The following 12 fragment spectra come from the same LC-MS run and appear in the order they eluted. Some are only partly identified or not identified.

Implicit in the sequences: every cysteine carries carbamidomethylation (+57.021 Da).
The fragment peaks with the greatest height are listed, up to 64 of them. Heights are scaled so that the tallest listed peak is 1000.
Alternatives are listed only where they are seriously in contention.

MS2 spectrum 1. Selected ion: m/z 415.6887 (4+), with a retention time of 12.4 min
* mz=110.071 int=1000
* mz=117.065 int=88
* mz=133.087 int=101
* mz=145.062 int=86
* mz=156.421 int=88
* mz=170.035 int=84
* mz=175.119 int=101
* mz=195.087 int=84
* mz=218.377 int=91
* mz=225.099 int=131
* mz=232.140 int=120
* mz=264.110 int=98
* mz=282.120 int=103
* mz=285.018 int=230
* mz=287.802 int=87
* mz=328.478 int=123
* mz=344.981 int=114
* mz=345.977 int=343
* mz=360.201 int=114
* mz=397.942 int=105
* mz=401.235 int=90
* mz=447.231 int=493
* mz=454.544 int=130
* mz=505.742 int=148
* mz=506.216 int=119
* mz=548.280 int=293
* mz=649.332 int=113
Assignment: SGHSGSHHSHTTSQGR
Match probability: 0.99
Fragment matches: imm(H) (110.07), y4 (447.23), y5 (548.28), y9++ (505.74), int. HS (225.10), y2 (232.14), b10++ (506.22), y3 (360.20), y6 (649.33), b3 (282.12), y1 (175.12), b3-H2O (264.11), a2 (117.07), b2 (145.06), int. GH (195.09)

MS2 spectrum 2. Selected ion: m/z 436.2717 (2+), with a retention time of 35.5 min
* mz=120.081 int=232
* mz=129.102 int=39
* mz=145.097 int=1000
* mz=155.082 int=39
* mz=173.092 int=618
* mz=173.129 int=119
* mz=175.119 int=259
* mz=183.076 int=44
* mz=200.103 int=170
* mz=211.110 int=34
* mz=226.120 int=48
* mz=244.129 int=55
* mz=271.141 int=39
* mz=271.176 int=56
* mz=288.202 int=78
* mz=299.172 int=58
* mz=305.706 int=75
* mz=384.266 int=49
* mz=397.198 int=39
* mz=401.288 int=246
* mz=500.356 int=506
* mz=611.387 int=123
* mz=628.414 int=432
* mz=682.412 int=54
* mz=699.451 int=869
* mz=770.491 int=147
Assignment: TAAQVLIR
Match probability: 0.99
Fragment matches: a2 (145.10), y6 (699.45), b2 (173.09), y4 (500.36), y5 (628.41), y1 (175.12), y3 (401.29), int. AQ (200.10), y7 (770.49), y5-NH3 (611.39), y2 (288.20), int. AQV (299.17), y2-NH3 (271.18), b3 (244.13), b3-H2O (226.12), b2-H2O (155.08), int. AAQ (271.14)

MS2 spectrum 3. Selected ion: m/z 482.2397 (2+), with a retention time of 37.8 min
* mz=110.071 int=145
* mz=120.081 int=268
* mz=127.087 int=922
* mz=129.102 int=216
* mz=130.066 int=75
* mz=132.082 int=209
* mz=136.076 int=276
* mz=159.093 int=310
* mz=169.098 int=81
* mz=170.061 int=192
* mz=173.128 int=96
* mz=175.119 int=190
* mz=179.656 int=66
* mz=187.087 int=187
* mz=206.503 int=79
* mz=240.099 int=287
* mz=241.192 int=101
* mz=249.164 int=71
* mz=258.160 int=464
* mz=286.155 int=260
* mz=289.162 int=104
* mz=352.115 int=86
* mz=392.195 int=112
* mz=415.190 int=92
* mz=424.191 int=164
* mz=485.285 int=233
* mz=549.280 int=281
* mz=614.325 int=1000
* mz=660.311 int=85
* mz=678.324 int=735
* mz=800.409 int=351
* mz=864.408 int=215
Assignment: VWEM(+15.99)LNR
Match probability: 0.99
Fragment matches: y5-CH4SO (614.33), y5 (678.32), a2 (258.16), y6-CH4SO (800.41), imm(W) (159.09), y4 (549.28), b2 (286.16), y4-CH4SO (485.29), y6 (864.41), y1 (175.12), y6-NH3++ (424.19), y2 (289.16), y5-H2O (660.31)

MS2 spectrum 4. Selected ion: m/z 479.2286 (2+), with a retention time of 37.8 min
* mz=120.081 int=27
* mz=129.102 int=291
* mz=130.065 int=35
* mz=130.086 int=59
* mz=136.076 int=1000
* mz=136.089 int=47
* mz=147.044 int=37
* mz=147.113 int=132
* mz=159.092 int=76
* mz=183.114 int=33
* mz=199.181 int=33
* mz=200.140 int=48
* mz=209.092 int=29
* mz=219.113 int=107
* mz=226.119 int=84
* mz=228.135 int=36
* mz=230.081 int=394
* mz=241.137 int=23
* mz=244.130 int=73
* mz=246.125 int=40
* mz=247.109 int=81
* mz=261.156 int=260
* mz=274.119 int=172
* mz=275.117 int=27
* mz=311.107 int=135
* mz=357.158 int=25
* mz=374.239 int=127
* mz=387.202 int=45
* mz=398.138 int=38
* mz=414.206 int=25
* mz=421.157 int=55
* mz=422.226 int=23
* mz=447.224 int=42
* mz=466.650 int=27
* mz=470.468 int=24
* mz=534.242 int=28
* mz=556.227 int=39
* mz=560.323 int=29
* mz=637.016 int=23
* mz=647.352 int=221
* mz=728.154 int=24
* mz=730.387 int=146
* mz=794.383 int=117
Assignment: YM(+15.99)SWINK
Match probability: 0.99
Fragment matches: imm(Y) (136.08), y1-H2O (129.10), y2 (261.16), y5 (647.35), int. SW (274.12), y6-CH4SO (730.39), b2 (311.11), y1 (147.11), y3 (374.24), y6 (794.38), b2-CH4SO (247.11), imm(W) (159.09), y2-NH3 (244.13), y1-NH3 (130.09), int. M(+15.99)SW (421.16), int. IN-CO (200.14), int. SWI (387.20), int. SW-CO (246.13), b3 (398.14), int. IN (228.14), y4 (560.32), int. M(+15.99)SWI (534.24)

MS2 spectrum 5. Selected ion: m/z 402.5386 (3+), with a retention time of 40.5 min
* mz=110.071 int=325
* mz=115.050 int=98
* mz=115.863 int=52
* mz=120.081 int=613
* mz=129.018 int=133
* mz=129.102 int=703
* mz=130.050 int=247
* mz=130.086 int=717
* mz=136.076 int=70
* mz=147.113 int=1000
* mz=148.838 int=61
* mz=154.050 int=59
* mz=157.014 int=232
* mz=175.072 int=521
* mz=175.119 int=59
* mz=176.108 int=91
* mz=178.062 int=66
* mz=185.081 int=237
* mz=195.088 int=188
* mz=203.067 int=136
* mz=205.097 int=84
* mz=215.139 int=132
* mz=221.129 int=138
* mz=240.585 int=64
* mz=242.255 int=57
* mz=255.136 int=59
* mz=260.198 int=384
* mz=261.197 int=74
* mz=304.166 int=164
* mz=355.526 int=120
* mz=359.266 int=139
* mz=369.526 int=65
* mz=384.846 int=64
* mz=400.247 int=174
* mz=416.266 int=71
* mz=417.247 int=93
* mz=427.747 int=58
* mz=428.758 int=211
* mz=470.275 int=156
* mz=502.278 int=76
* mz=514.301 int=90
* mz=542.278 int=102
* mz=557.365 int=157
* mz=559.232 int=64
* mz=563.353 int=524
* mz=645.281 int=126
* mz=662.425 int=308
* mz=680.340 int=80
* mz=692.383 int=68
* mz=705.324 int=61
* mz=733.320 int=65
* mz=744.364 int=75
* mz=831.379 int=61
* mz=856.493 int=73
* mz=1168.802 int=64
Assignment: DSM(+15.99)GHVGFVIK
Match probability: 0.99
Fragment matches: y1 (147.11), y1-NH3 (130.09), y1-H2O (129.10), imm(F) (120.08), y5 (563.35), a2 (175.07), y2 (260.20), imm(H) (110.07), y6 (662.43), y8++ (428.76), int. GH (195.09), y7++ (400.25), int. VGF (304.17), y9-CH4SO++ (470.28), y3 (359.27), b2 (203.07), int. GF (205.10), y9++ (502.28), y8 (856.49)

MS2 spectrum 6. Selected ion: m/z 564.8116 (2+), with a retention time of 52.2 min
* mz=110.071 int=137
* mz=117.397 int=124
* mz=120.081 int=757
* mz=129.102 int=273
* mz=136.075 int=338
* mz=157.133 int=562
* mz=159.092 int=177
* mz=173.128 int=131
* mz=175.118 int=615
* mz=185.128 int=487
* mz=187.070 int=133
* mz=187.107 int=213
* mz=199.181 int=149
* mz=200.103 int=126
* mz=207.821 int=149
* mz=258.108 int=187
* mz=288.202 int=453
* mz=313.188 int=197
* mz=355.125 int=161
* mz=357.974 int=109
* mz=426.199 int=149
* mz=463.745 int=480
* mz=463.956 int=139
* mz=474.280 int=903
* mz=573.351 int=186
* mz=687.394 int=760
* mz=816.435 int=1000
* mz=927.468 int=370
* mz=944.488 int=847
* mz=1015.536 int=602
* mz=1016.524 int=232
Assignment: LAQENVWLR
Match probability: 0.99
Fragment matches: y6 (816.44), y3 (474.28), y7 (944.49), y5 (687.39), y1 (175.12), y8 (1015.54), a2 (157.13), b2 (185.13), y7-H2O++ (463.75), y2 (288.20), y7-NH3 (927.47), b3 (313.19), int. QE (258.11), y4 (573.35), imm(W) (159.09), int. AQ (200.10)

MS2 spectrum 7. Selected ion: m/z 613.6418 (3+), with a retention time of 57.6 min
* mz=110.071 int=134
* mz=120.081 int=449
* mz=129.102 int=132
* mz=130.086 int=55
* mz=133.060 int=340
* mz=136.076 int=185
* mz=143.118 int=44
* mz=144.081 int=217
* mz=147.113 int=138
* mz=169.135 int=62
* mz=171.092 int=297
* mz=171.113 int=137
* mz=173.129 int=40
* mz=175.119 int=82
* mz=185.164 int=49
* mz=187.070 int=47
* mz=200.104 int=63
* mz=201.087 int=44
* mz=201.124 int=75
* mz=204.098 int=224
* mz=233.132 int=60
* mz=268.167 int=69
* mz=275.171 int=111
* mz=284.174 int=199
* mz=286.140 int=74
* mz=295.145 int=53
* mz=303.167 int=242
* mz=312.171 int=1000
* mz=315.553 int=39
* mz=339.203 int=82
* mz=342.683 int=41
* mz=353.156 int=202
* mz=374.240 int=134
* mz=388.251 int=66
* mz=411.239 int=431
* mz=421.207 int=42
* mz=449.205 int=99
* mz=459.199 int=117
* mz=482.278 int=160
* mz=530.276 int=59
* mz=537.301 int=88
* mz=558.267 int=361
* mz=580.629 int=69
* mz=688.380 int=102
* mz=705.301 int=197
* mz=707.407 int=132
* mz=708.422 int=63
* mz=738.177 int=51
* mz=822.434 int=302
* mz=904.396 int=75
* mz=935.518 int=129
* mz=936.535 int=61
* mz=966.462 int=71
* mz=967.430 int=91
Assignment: HTGYVM(+15.99)AQIDGLYVGAK
Match probability: 0.99
Fragment matches: b5 (558.27), y8 (822.43), b6++ (353.16), b6 (705.30), imm(Y) (136.08), y1 (147.11), y4 (374.24), imm(H) (110.07), y7 (707.41), y1-H2O (129.10), y9 (935.52), b4 (459.20), y3 (275.17), int. DGLY (449.21), y5 (537.30), b8 (904.40), y2-NH3 (201.12), int. IDG (286.14), y1-NH3 (130.09), int. TGYV (421.21)

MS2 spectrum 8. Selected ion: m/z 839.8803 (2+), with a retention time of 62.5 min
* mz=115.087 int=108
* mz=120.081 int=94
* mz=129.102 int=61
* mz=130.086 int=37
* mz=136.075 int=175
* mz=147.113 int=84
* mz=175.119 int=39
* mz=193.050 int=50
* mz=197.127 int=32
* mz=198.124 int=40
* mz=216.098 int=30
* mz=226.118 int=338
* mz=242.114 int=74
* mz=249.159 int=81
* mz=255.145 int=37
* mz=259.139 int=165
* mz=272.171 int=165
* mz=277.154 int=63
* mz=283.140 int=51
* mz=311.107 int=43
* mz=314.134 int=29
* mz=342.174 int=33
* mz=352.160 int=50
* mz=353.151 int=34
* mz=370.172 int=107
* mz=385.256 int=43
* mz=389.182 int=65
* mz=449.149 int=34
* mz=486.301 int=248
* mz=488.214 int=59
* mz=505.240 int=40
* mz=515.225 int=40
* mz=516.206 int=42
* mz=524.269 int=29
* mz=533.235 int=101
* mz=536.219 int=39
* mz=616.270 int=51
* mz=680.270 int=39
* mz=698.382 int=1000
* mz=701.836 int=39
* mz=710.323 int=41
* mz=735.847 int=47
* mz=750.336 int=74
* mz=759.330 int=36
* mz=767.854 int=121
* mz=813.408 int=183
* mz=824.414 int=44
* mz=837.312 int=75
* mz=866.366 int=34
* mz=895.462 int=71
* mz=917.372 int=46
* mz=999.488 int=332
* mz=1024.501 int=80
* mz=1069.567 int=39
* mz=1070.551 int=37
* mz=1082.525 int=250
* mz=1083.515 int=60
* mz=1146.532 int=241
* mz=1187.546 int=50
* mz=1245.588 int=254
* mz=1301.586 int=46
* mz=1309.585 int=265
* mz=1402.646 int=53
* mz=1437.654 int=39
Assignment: SGPQYM(+15.99)WDPDTLPR
Match probability: 0.99
Fragment matches: y6 (698.38), int. PQ (226.12), y8 (999.49), y10 (1309.59), y10-CH4SO (1245.59), y9-CH4SO (1082.53), y4 (486.30), y9 (1146.53), y7 (813.41), imm(Y) (136.08), y2 (272.17), y12++ (767.85), b4 (370.17), b5 (533.24), b3 (242.11), int. PQY (389.18), int. GPQ (283.14), b6-CH4SO (616.27), b4-H2O (352.16), b8-CH4SO (917.37), y3 (385.26), int. YM(+15.99) (311.11), b5-NH3 (516.21), y11-H2O++ (710.32), b5-H2O (515.23), int. PQ-CO (198.12), a5 (505.24), y11 (1437.65), b6 (680.27), y1 (175.12), int. PQYM(+15.99) (536.22), y2-NH3 (255.15), int. M(+15.99)WD (449.15), int. PDT (314.13), int. PDTLP (524.27)

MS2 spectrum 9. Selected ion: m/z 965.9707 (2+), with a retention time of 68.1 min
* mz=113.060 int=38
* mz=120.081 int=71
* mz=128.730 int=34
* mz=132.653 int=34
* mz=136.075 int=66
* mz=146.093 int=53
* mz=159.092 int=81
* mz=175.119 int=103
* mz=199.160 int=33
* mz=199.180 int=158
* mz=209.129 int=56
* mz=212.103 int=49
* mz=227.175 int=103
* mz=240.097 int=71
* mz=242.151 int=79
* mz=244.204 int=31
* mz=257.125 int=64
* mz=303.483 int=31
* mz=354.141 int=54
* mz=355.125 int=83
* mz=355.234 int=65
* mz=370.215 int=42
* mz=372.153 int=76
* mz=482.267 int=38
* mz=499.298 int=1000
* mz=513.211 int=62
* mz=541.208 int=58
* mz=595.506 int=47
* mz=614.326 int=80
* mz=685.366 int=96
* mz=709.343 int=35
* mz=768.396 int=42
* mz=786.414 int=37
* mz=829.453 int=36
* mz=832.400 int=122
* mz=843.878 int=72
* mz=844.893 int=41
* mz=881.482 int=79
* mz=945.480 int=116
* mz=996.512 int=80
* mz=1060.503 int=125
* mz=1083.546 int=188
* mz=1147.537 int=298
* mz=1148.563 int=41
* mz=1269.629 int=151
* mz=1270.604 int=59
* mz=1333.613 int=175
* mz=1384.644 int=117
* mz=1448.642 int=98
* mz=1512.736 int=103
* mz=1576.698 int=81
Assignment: ILQQDWSDLM(+15.99)ADPAGVR
Match probability: 0.99
Fragment matches: y5 (499.30), y11 (1147.54), y11-CH4SO (1083.55), y12 (1333.61), a2 (199.18), y10 (1060.50), y8 (832.40), y13-CH4SO (1384.64), y9 (945.48), y1 (175.12), b2 (227.18), y13 (1448.64), y7 (685.37), y14 (1576.70), imm(W) (159.09), y10-CH4SO (996.51), y6 (614.33), int. LQ (242.15), y9-CH4SO (881.48), int. QQD (372.15), y15-H2O++ (843.88), b3 (355.23), int. QQ (257.13), y8-CH4SO (768.40), y5-NH3 (482.27)

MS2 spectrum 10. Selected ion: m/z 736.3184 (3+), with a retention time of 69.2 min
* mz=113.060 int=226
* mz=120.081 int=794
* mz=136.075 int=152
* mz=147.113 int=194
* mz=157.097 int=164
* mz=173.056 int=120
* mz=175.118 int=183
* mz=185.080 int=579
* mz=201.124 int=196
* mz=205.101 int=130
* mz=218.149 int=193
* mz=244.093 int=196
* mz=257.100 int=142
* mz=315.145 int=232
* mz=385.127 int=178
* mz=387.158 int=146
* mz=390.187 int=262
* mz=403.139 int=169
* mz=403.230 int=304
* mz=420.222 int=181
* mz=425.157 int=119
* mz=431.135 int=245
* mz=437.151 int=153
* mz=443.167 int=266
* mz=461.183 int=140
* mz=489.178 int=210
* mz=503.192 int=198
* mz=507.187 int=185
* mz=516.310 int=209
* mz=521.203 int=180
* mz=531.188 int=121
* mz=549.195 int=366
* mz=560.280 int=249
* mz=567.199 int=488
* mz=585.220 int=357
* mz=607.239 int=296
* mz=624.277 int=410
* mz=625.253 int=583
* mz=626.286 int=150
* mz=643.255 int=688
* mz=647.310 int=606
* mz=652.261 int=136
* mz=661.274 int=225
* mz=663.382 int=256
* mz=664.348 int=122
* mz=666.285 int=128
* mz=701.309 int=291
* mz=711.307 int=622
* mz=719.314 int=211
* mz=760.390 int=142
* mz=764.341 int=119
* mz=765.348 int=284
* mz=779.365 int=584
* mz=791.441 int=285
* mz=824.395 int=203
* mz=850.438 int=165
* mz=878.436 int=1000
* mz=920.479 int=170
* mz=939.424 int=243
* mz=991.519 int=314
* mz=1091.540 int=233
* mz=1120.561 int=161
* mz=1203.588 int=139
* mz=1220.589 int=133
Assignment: TMGM(+15.99)VDIFNGDADLSGM(+15.99)TGSR
Match probability: 0.45
Not ruled out: TM(+15.99)GMVDIFNGDADLSGM(+15.99)TGSR, 0.40
The fragments leave the site open.
Fragment matches for the leading candidate: imm(F) (120.08), y7 (711.31), y7-CH4SO (647.31), y6 (624.28), y6-NH3 (607.24), y6-CH4SO (560.28), y9 (939.42), y8 (824.40), y1 (175.12), y4 (420.22), b4 (437.15), a2 (205.10), b7 (764.34)

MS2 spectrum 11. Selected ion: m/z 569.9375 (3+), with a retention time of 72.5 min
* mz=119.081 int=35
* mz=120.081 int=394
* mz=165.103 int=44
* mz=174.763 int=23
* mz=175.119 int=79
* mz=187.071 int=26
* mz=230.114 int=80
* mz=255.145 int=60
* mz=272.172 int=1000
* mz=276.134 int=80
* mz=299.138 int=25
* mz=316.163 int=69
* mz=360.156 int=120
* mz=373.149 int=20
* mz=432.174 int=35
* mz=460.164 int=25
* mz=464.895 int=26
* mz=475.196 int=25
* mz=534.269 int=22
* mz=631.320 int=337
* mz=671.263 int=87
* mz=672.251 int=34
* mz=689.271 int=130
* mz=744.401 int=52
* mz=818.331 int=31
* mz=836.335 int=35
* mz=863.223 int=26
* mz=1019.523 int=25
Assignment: TQSDAGEFQLPFDPR
Match probability: 0.99
Fragment matches: y2 (272.17), imm(F) (120.08), y5 (631.32), b7 (689.27), int. PFD (360.16), b7-H2O (671.26), b2 (230.11), int. FQ (276.13), y1 (175.12), y5++ (316.16), y2-NH3 (255.15), y6 (744.40), b8 (836.34), b4 (432.17), b7-NH3 (672.25), b8-H2O (818.33), int. DA (187.07), y8 (1019.52), b3-H2O (299.14), y4 (534.27)

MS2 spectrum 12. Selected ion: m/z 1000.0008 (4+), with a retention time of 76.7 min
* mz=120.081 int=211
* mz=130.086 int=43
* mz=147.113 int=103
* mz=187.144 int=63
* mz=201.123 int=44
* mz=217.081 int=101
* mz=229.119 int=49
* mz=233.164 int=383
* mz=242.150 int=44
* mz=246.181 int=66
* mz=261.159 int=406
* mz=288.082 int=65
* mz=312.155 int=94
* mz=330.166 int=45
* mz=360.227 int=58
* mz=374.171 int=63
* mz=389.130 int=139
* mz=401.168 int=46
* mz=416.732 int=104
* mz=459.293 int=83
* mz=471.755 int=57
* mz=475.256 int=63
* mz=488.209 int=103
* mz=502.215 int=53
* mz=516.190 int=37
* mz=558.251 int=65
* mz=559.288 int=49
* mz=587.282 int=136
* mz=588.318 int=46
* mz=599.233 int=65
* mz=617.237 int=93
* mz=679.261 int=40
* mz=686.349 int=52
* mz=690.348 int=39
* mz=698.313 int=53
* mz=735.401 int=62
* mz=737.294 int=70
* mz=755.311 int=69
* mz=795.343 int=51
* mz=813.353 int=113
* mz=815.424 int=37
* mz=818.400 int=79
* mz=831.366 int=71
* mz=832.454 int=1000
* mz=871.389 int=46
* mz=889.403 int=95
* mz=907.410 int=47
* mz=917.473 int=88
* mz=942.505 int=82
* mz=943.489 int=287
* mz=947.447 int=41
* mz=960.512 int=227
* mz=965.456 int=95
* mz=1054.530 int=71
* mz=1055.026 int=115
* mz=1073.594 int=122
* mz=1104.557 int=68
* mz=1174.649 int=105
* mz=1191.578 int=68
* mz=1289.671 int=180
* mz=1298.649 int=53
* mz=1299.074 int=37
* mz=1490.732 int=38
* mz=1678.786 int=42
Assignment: FLVDSGAQVSVVHPNLWEEVTDGDLDTLQPFENVVK
Match probability: 0.90
Fragment matches: y7 (832.45), b2 (261.16), a2 (233.16), y8-NH3 (943.49), y8 (960.51), imm(F) (120.08), y11 (1289.67), int. TDGD (389.13), int. PFENV (587.28), y9 (1073.59), b19++ isotope (1055.03), y10 (1174.65), y7++ (416.73), y1 (147.11), int. PFEN (488.21), int. TD (217.08), int. EVT-H2O (312.16), b9 (917.47), y4 (459.29), y8-H2O (942.51), b8 (818.40), b19++ (1054.53), y2 (246.18), int. DGD (288.08), int. LWEE (558.25), b4 (475.26), int. PFE (374.17), y6 (735.40), b3 (360.23), y8-H2O++ (471.76), int. PFENVV (686.35), int. EV (229.12), int. DGDL (401.17), int. EVT (330.17), int. VT (201.12), int. LQ (242.15), y1-NH3 (130.09), b7 (690.35), y7-NH3 (815.42)

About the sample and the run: The sample material stems from Homo sapiens. The sample: material: laser-microdissected kidney biopsy tissue (FFPE); clinical group: idiopathic nephrotic syndrome. Digestion of the proteins employed trypsin. Acquisition: HCD on Orbitrap Exploris 480.